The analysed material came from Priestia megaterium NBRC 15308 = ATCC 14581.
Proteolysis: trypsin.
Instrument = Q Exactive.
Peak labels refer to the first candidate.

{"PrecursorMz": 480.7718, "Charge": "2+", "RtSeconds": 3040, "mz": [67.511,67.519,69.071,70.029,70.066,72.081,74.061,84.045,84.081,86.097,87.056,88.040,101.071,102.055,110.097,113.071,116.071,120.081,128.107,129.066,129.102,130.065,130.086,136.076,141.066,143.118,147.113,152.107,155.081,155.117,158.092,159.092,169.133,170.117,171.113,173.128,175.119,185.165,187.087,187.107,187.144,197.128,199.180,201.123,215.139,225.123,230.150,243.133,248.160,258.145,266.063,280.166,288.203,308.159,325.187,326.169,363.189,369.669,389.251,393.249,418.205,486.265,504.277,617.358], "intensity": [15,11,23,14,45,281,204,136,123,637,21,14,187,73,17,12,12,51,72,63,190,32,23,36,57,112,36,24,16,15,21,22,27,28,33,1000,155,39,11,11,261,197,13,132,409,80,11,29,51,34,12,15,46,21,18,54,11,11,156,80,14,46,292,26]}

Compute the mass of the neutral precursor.
A neutral mass of 959.529 Da follows from (m/z − 1.00728) × 2.

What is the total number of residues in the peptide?
Residues: 8.

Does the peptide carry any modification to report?
None.

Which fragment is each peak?
86.097	imm. L/I
215.139	a2
504.277	y4
74.061	imm. T
389.251	y3
175.119	y1
84.045	imm. E-H2O
225.123	b2-H2O
102.055	a1
326.169	b3-H2O
288.203	y2
486.265	y4-H2O
243.133	b2
617.358	y5
158.092	y1-NH3
88.040	imm. D

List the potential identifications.
1) ELTIDTLR | 0.99

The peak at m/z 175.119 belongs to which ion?
The peak at m/z 175.119 belongs to y1, i.e. the last residue (R), charge 1+.